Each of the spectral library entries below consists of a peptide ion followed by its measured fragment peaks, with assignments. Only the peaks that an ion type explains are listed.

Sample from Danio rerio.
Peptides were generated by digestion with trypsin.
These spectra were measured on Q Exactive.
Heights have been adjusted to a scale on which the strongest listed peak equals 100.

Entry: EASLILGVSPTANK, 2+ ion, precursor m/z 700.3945
```
[102.055, 32] a1
[129.102, 100] y1-H2O
[130.086, 27] y1-NH3
[147.112, 48] y1
[173.092, 18] a2
[201.087, 15] b2
[261.157, 18] y2
[270.108, 39] b3-H2O
[288.119, 27] b3
[383.191, 42] b4-H2O
[401.203, 22] b4
[496.276, 13] b5-H2O
[530.292, 61] y5
[617.324, 47] y6
[773.411, 83] y8
[886.498, 75] y9
[999.582, 25] y10
```
Assignment confidence: very high